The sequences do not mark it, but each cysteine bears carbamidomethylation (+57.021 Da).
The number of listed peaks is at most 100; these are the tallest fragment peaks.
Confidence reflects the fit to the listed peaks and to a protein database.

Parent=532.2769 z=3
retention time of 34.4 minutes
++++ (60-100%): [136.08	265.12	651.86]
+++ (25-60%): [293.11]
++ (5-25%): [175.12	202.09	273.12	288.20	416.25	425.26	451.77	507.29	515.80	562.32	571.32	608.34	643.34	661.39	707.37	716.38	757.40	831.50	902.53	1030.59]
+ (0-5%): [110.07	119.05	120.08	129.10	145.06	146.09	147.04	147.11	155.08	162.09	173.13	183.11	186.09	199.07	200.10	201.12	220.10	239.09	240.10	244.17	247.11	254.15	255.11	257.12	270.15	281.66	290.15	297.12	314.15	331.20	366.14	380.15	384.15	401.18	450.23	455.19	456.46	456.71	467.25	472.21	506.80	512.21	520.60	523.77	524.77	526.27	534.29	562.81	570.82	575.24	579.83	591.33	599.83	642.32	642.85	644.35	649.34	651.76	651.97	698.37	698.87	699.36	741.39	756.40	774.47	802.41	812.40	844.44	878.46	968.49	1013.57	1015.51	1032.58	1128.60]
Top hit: YESGQQAGLVHHIR
Confidence in the match: confident
Could also be: nothing close
Error: +4.8 ppm
Explained intensity: 81%
Cleavages seen: 13 of 13
From protein: Ucr-2.2 (WBGene00098223, A0A2A6C7M5)
Protein's organism: Pristionchus pacificus
Observed mass: 1593.809 Da
Residues the ladder does not order: none
Annotation:
- y1, 175.12
- y2, 288.20
- y3, 425.26
- y4, 562.32
- y4++, 281.66
- y5, 661.39
- y5++, 331.20
- y6, 774.47
- y7, 831.50
- y7++, 416.25
- y8, 902.53
- y8++, 451.77
- y9, 1030.59
- y9++, 515.80
- y10++, 579.83
- y11++, 608.34
- y12++, 651.86
- y13++, 716.38
- b2, 293.11
- b3, 380.15
- y9-NH3, 1013.57
- y9-NH3++, 507.29
- y10-NH3++, 571.32
- y11-NH3++, 599.83
- y12-H2O++, 642.85
- y12-NH3++, 643.34
- y13-H2O++, 707.37
- a2, 265.12
- precursor-H2O+++, 526.27
- int(SG), 145.06
- int(GQ), 186.09
- int(QA), 200.10
- int(SGQ-H2O), 255.11
- int(QQ), 257.12
- int(SGQ), 273.12
- int(GQQ), 314.15
- int(SGQQ), 401.18
- imm(H), 110.07
- imm(Y), 136.08

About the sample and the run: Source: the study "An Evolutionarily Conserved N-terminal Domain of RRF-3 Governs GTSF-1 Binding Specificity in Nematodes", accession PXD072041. Species listed for the study: Caenorhabditis briggsae and Pristionchus pacificus. Conditions of this sample: material: whole animals (gravid adults); genotype: wild type; treatment: IgG control (rabbit IgG); time: adult; extract: immunoprecipitation. Protein cleavage by trypsin. Instrument: Q Exactive Plus; fragmentation: HCD.